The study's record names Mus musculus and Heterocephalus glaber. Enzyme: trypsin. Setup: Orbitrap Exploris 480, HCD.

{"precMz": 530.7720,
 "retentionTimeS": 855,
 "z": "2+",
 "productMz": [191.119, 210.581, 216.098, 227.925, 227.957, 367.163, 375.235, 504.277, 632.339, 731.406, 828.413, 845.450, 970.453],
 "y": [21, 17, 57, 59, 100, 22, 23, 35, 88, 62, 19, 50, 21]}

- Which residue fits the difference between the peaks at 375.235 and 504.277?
  Spacing 129.042 -> glutamate (E), residue mass 129.043.

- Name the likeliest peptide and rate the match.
  TNNVQEVTR, 99%

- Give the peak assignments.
  632.339: y5, 731.406: y6, 216.098: b2, 845.450: y7, 504.277: y4, 375.235: y3

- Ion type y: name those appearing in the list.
  y3, y4, y5, y6 and y7.

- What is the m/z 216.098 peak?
  That's b2 at m/z 216.098, in other words the first 2 residues (TN), charge 1+.